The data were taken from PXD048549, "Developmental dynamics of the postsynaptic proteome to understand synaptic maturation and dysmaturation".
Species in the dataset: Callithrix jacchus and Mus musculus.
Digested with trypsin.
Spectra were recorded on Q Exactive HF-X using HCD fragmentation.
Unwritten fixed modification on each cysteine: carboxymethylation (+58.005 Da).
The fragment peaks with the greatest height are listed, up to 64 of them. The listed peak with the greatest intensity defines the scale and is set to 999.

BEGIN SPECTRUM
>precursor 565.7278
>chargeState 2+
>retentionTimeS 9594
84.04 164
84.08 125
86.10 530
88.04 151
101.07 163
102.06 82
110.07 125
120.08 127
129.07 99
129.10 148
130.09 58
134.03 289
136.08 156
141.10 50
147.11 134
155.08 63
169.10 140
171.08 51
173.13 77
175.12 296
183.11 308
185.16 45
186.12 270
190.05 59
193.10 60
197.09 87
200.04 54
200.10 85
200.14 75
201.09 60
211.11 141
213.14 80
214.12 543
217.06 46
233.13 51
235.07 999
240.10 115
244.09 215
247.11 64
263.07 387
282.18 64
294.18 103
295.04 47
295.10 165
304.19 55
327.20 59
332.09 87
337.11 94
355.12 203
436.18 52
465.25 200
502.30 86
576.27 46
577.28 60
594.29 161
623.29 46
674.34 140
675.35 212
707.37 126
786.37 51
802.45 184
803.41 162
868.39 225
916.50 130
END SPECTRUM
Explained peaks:
ion	m/z
imm(E-H2O)	84.04
imm(K-NH3)	84.08
imm(L/I)	86.10
imm(E)	102.06
imm(F)	120.08
y1-H2O	129.10
y1-NH3	130.09
y1	147.11
y4++	233.13
a2	235.07
b2	263.07
y2	294.18
y4	465.25
y5-H2O	576.27
y5	594.29
y6	707.37
y7	868.39
Best match: TCCLEGNFK (very high)
Elemental formula: C46H71N11O18S2 | Theoretical neutral mass: 1129.4420 Da | Error: -0.8 ppm | Backbone bonds with an ion: 6 of 8 | Observed mass: 1129.441 Da